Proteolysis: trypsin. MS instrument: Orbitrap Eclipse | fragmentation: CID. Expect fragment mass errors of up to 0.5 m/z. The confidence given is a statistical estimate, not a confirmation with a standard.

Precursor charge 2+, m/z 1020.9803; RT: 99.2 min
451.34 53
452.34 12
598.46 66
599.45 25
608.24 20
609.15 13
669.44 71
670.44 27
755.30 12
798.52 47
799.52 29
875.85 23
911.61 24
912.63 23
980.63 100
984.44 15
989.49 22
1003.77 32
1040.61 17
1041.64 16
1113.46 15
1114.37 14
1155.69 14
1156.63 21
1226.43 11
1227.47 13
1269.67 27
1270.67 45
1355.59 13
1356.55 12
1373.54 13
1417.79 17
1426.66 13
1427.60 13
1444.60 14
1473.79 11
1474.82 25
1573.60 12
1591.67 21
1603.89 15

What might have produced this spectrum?
1. QYM(ox)EGFNDELEAFK(tmtpro): 0.99

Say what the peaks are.
y1 = 451.34 | y2 = 598.46 | y3 = 669.44 | y4 = 798.52 | y5 = 911.61 | y6 = 1040.61 | y7 = 1155.69 | y8 = 1269.67 | y10 = 1473.79 | b5-NH3 = 608.24 | b6-NH3 = 755.30 | b8-NH3 = 984.44 | b9-NH3 = 1113.46 | b10-NH3 = 1226.43 | b11-NH3 = 1355.59 | b12-NH3 = 1426.66 | b13-NH3 = 1573.60 | y1 isotope = 452.34 | y2 isotope = 599.45 | y3 isotope = 670.44 | y4 isotope = 799.52 | b11-NH3 isotope = 1356.55 | b12-NH3 isotope = 1427.60

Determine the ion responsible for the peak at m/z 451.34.
m/z 451.34 corresponds to y1, i.e. the last residue (K), charge 1+.

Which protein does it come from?
Hsp90 co-chaperone Cdc37 (CDC37, Q16543), residues 247 to 260.